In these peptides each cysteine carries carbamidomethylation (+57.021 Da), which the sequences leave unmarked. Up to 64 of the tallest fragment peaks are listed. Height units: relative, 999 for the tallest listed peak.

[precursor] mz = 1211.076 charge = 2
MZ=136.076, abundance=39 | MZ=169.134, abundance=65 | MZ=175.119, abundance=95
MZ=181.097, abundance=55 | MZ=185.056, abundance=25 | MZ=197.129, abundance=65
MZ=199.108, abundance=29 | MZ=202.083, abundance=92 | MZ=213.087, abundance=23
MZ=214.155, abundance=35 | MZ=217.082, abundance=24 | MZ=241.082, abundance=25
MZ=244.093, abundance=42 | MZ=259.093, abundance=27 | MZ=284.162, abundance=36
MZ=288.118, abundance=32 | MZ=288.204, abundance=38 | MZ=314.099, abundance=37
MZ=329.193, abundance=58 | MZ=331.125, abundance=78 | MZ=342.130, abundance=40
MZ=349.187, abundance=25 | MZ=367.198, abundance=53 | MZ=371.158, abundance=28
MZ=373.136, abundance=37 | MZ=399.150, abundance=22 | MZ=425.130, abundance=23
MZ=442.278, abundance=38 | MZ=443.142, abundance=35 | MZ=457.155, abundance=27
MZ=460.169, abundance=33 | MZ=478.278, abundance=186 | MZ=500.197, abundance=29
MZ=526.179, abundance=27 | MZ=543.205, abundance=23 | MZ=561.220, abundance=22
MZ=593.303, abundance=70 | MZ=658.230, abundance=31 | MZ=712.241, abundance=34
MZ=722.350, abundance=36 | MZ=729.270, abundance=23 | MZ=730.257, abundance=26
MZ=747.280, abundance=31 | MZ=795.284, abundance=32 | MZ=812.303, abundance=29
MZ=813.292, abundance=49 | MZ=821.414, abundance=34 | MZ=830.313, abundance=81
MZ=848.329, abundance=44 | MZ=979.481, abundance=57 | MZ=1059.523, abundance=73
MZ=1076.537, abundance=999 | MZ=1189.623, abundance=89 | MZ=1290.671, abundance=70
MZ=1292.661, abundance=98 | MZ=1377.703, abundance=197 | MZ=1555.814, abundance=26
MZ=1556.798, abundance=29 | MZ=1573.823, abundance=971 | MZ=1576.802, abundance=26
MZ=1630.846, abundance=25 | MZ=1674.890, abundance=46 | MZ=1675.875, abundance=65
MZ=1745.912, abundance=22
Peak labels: int(PV-CO) = 169.134, y1 = 175.119, int(TP-H2O) = 181.097, b2-NH3 = 185.056, int(PV) = 197.129, int(TP) = 199.108, b2 = 202.083, int(TD) = 217.082, int(EE-H2O) = 241.082, int(NE) = 244.093, int(EE) = 259.093, int(PVS) = 284.162, int(TDA) = 288.118, y2 = 288.204, b3-NH3 = 314.099, b3 = 331.125, int(NEE) = 373.136, b4-NH3 = 443.142, b4 = 460.169, y3 = 478.278, b5-H2O = 543.205, b5 = 561.220, y4 = 593.303, b6-H2O = 658.230, y5 = 722.350, b7-H2O = 729.270, b7-NH3 = 730.257, b7 = 747.280, y6 = 821.414, b8-H2O = 830.313, b8 = 848.329, y8 = 979.481, y9 = 1076.537, y10 = 1189.623, y11 = 1290.671, y12 = 1377.703, y14-H2O = 1555.814, y14-NH3 = 1556.798, y14 = 1573.823, y16 = 1745.912
Sequences that fit:
1. SNEETDATPVSTIPGTVEDW[Trp->Kynurenin]LR - 90%
Modifications: oxidation to kynurenine on W20
Matched intensity: 81%
Cleavages seen: 18 of 21
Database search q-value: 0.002
Stretches of unproven order: S1-N2, P9-V10, G15-T16

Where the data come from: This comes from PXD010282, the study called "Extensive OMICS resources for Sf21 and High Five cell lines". Organisms in this study: Spodoptera frugiperda and Trichoplusia ni. Sample conditions: strain: Sf21; material: cells; extract: tryptic peptides, high pH reversed-phase prefractionated; method: MaxQuant Andromeda peak list, HCD FTMS. Peptides were produced with trypsin as the protease. Where isotope peaks gave a fragment's charge, it was converted to its singly charged m/z.